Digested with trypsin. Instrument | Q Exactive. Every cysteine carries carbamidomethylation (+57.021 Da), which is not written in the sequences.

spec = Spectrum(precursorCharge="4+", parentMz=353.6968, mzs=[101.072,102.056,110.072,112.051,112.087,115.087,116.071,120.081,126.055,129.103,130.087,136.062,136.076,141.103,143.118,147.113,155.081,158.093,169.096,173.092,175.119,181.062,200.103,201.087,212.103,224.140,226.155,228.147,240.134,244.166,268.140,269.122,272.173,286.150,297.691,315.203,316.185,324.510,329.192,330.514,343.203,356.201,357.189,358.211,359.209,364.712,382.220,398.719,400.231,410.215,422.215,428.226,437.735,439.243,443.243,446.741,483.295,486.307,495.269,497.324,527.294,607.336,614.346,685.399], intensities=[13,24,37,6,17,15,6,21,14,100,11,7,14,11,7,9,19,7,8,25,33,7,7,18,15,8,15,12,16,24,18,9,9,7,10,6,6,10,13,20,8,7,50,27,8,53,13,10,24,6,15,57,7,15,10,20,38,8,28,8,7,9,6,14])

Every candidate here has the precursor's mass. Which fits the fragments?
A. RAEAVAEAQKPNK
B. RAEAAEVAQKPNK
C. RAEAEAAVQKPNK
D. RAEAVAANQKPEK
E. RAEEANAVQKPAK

Best fit: A

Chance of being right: 98%
Fragment ions: 129.10 = y(1)-H2O, 428.23 = b(4), 357.19 = b(3), 358.21 = y(3), 400.23 = a(4), 102.06 = E immonium, 112.09 = R-NH3 immonium, 685.40 = y(6), 329.19 = a(3), 101.07 = Q immonium, 228.15 = b(2), 130.09 = y(1)-NH3, 443.24 = y(8) 2+, 398.72 = y(7)-H2O 2+, 147.11 = y(1), 343.20 = y(6) 2+, 486.31 = y(4), 527.29 = b(5), 410.22 = b(4)-H2O